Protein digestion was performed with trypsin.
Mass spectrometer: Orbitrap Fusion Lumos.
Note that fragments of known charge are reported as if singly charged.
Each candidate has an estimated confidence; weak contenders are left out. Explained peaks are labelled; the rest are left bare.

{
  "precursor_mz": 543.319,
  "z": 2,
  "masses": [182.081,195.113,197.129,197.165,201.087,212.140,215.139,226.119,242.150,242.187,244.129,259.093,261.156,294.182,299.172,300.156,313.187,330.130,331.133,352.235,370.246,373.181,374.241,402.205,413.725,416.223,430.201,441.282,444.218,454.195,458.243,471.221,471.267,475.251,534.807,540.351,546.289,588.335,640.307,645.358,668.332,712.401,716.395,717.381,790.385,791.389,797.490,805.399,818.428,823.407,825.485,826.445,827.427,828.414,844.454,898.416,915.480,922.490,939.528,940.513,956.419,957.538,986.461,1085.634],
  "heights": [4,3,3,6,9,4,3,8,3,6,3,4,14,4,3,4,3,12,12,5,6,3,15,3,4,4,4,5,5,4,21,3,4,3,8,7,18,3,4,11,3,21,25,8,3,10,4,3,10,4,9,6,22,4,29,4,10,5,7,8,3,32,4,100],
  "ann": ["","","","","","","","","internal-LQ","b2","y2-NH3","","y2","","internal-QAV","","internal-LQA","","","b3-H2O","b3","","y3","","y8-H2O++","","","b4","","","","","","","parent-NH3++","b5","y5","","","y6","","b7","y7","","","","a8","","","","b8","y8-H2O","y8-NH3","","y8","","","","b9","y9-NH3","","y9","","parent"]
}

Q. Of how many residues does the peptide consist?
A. 10 amino acid residues.

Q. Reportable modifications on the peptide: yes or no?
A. No, nothing to report.

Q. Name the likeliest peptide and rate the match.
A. KLQAVGDLNK - high, 99%

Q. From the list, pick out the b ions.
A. b2, b3, b4, b5, b7, b8 and b9.